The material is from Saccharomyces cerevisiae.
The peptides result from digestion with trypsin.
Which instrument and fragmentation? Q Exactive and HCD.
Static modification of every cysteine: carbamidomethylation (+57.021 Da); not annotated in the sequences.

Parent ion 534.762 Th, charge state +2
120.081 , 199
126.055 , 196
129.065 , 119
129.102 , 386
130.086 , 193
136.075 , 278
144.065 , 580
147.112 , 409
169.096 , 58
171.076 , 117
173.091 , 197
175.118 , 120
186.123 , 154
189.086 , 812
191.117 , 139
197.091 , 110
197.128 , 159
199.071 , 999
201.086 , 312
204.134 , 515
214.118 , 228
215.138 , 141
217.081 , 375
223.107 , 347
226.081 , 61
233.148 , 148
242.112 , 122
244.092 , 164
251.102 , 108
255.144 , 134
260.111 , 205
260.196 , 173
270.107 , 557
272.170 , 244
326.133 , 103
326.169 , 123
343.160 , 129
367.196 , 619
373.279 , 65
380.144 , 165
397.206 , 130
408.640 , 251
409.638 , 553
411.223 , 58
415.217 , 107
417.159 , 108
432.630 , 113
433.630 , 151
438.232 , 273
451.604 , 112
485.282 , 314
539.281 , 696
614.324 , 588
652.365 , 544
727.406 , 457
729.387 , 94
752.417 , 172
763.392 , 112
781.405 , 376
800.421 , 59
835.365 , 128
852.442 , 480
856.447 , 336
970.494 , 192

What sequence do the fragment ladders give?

Taking the precursor at m/z 534.762 with its charge of 2+, we get a neutral mass of 1067.509 Da.

y series (read from the C-terminus; start 19.018, water plus a proton):
y1 147.112: +128.094 = K
y2 204.134: +57.022 = G
y3 367.196: +163.062 = Y
y4 438.232: +71.036 = A
y5 539.281: +101.049 = T
y6 652.365: +113.084 = L/I
y7 781.405: +129.040 = E
y8 852.442: +71.037 = A
Interval from the last y ion to the full peptide (MH+): 216.07 = possibly D + T, or E + S (order not shown)

We read the b series from the N-terminus, starting from a proton (1.007):
b2 217.081: +216.074 = possibly D + T, or E + S (order not shown)
b4 417.159: +200.078 = possibly A + E (order not shown)

The steps fix [216.074 Da]AELTAYGK, where a mass stands for residues that they leave open. Any L could be I.

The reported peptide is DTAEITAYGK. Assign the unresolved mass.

- DT: calculated 216.075, observed 216.074
Total: 1067.514 Da calculated, 1067.509 Da from the precursor.

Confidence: confident
Peak annotations:
- b2-H2O, 199.071
- a2, 189.086
- y5, 539.281
- y3, 367.196
- b3-H2O, 270.107
- y6, 652.365
- y2, 204.134
- y8, 852.442
- y1, 147.112
- y1-H2O, 129.102
- y7, 781.405
- b2, 217.081
- int AE, 201.086
- imm. Y, 136.075
- y4, 438.232
- int TA, 173.091
- y1-NH3, 130.086
- int IT-H2O, 197.128
- y2-H2O, 186.123
- int IT, 215.138
- y7-H2O, 763.392
- b4, 417.159
- int TAEI, 415.217